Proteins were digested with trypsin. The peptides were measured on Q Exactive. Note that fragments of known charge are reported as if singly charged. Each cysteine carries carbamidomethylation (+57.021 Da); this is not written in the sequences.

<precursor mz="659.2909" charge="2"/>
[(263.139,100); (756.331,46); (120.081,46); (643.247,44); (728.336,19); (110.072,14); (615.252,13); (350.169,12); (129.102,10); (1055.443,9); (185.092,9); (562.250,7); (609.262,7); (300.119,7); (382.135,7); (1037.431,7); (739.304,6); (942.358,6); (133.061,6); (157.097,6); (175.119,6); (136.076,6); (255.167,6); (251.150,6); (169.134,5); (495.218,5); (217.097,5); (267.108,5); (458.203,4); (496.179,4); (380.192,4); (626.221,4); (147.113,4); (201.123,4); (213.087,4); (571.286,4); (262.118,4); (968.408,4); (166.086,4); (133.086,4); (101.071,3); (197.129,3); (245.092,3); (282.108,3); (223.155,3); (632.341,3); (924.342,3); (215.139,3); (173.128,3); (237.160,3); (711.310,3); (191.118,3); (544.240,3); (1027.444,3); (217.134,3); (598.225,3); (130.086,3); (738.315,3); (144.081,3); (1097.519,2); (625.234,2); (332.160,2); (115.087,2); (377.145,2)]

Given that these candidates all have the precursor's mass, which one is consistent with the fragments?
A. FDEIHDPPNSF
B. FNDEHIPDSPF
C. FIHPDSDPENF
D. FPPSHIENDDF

The answer is FNDEHIPDSPF, option B.

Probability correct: 95%
Labelled peaks: imm(H) = 110.072, imm(F) = 120.081, int. SP-CO = 157.097, y1 = 166.086, int. SP = 185.092, int. PD = 213.087, int. HI-CO = 223.155, b2-NH3 = 245.092, int. HI = 251.150, b2 = 262.118, y2 = 263.139, int. EH = 267.108, int. PDS-H2O = 282.108, int. PDS = 300.119, y3-H2O = 332.160, y3 = 350.169, b3 = 377.145, int. EHI = 380.192, int. DEH = 382.135, int. DEHI = 495.218, int. NDEH = 496.179, y5-H2O = 544.240, y5 = 562.250, a5 = 615.252, b5-H2O = 625.234, b5-NH3 = 626.221, b5 = 643.247, a6 = 728.336, b6-H2O = 738.315, b6-NH3 = 739.304, b6 = 756.331, b8 = 968.408, a9 = 1027.444, b9-H2O = 1037.431, b9 = 1055.443